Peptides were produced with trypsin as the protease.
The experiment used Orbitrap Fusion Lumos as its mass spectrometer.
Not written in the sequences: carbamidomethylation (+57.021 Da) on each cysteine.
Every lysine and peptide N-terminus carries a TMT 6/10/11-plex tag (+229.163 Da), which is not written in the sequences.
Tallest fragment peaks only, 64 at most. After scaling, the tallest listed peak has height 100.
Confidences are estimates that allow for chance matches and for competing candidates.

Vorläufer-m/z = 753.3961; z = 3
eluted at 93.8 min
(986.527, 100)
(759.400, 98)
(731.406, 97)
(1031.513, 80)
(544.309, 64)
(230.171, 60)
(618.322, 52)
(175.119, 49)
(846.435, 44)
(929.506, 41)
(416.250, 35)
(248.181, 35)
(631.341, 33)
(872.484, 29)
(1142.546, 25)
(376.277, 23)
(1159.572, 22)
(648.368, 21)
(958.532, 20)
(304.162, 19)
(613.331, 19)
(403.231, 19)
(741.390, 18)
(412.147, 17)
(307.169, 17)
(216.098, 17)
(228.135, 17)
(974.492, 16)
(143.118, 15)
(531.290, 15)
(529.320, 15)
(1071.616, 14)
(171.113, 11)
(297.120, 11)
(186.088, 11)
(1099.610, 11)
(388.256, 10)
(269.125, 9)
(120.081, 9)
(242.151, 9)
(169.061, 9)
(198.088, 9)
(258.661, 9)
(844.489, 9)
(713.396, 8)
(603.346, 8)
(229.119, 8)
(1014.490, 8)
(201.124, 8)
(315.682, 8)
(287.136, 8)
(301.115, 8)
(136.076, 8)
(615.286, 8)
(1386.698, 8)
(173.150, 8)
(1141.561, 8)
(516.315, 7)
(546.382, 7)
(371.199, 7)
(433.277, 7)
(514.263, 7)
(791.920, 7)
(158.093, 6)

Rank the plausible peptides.
WQSQLGGLQGQDLSQVER (confident, 99%)

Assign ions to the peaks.
143.118 [internal LG-CO], 158.093 [y1-NH3], 171.113 [internal LG], 175.119 [y1], 186.088 [internal QG], 198.088 [internal QS-H2O], 201.124 [internal LS], 216.098 [internal QS], 228.135 [internal QV], 229.119 [internal DL], 230.171 [intact tag], 242.151 [internal QL], 287.136 [y2-NH3], 301.115 [internal GQD], 304.162 [y2], 388.256 [a1], 403.231 [y3], 416.250 [b1], 514.263 [y4-NH3], 516.315 [a2], 531.290 [y4], 544.309 [b2], 603.346 [a3], 613.331 [b3-H2O], 618.322 [y5], 631.341 [b3], 713.396 [y6-H2O], 731.406 [y6], 741.390 [b4-H2O], 759.400 [b4], 844.489 [a5], 846.435 [y7], 872.484 [b5], 929.506 [b6], 958.532 [a7], 974.492 [y8], 986.527 [b7], 1014.490 [y9-NH3], 1031.513 [y9], 1071.616 [a8], 1099.610 [b8], 1141.561 [y10-H2O], 1142.546 [y10-NH3], 1159.572 [y10], 1386.698 [y13]

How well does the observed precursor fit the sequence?
We calculate m/z 753.3957, so the error is +0.5 ppm.

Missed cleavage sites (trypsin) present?
No.

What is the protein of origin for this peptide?
Laminin subunit alpha-5 (Lama5, Q61001), residues 2662 to 2679.